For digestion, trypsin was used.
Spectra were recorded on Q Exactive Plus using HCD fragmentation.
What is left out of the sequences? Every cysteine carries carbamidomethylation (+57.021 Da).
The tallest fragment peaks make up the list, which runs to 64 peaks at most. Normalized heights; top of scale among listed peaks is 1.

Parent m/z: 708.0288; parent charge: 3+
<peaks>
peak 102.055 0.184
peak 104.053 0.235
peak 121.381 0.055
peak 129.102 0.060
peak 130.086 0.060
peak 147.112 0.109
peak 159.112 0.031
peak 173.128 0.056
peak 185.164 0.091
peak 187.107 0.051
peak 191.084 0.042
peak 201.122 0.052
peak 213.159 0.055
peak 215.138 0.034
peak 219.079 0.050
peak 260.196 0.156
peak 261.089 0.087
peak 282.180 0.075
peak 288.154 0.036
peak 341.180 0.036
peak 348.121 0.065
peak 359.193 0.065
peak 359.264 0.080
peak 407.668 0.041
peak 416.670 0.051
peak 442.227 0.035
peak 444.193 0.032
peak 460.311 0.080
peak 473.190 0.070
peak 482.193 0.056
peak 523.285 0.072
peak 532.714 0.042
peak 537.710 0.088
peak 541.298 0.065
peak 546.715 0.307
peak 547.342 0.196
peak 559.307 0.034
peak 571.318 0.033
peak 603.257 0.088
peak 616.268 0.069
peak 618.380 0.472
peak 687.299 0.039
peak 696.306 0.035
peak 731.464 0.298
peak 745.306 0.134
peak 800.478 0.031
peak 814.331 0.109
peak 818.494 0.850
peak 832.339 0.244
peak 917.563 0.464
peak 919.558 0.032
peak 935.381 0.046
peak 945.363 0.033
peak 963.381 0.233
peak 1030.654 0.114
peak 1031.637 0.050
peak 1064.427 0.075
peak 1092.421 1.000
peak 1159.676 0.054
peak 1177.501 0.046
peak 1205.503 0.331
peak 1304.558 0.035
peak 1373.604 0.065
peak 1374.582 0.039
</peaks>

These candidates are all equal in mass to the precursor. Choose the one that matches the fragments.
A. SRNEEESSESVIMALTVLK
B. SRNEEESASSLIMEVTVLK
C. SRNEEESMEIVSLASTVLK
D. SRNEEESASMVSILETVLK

SRNEEESMEIVSLASTVLK, choice C. The number of matched b and y ions is 8 for A, 8 for B, 21 for C and 8 for D.

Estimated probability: 0.99
Identified fragments: 102.055 = imm(E), 104.053 = imm(M), 129.102 = y1-H2O, 130.086 = y1-NH3, 147.112 = y1, 159.112 = internal VS-CO, 173.128 = internal SL-CO, 185.164 = internal IV-CO, 187.107 = internal VS, 191.084 = internal SM-CO, 201.122 = internal SL, 213.159 = internal IV, 219.079 = internal SM, 260.196 = y2, 261.089 = internal ME, 288.154 = internal STV, 348.121 = internal ESM, 359.193 = internal SLAS, 359.264 = y3, 407.668 = b7-H2O^2+, 416.670 = b7^2+, 460.311 = y4, 473.190 = b8-H2O^2+, 482.193 = b8^2+, 537.710 = b9-H2O^2+, 546.715 = b9^2+, 547.342 = y5, 603.257 = b10^2+, 616.268 = b5, 618.380 = y6, 687.299 = b12-H2O^2+, 696.306 = b12^2+, 731.464 = y7, 745.306 = b6, 800.478 = y8-H2O, 814.331 = b7-H2O, 818.494 = y8, 832.339 = b7, 917.563 = y9, 935.381 = a8, 945.363 = b8-H2O, 963.381 = b8, 1030.654 = y10, 1064.427 = a9, 1092.421 = b9, 1205.503 = b10, 1373.604 = b12-H2O, 1374.582 = b12-NH3